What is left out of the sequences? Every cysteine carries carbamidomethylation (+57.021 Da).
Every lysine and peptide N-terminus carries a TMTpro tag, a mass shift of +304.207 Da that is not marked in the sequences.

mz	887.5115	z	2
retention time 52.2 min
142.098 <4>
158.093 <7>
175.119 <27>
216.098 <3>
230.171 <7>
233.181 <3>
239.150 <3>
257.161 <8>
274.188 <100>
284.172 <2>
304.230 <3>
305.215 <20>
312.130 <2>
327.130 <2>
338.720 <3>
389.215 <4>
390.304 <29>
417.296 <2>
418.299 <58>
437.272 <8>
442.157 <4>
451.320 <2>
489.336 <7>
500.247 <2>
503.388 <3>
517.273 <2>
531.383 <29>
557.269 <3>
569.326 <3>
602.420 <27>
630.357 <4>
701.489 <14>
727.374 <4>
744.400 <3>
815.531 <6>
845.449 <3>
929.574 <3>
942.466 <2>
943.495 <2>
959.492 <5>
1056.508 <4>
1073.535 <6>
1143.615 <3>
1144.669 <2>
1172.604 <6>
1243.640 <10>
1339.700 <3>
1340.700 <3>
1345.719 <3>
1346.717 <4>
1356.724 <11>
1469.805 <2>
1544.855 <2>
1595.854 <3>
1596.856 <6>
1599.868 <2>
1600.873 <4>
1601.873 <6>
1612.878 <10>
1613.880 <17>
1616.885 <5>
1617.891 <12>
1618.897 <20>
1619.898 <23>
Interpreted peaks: y1 = 175.119; y2 = 274.188; y3 = 389.215; y4 = 517.273; y5 = 630.357; y6 = 744.400; y7 = 845.449; y8 = 959.492; y9 = 1073.535; y10 = 1172.604; y11 = 1243.640; y12 = 1356.724; b1 = 418.299; b2 = 531.383; b3 = 602.420; b4 = 701.489; b5 = 815.531; b6 = 929.574; b8 = 1144.669; y1-NH3 = 158.093; y2-NH3 = 257.161; y4-NH3 = 500.247; y6-NH3 = 727.374; y8-NH3 = 942.466; y9-NH3 = 1056.508; y12-NH3 = 1339.700; a1 = 390.304; a2 = 503.388; int. NT = 216.098; intact tag = 305.215; y12-NH3 13C = 1340.700
Candidates:
  LLAVNNTNLQDVR 99%
Formula: C70[13C]7H133N21[15N]2O24 | Calculated mass: 1773.0069 Da | Precursor mass error: +0.9 ppm | Matched intensity: 69% | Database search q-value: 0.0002 | Protein's organism: Rattus norvegicus | Observed mass: 1773.008 Da | Order not shown by the fragments: none

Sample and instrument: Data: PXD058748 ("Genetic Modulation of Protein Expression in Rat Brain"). The sample derives from Rattus norvegicus. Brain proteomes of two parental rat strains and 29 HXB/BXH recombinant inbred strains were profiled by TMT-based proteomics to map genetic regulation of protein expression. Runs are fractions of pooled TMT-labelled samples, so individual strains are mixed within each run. The peptides result from digestion with trypsin. Recorded with HCD fragmentation (instrument: Orbitrap Fusion).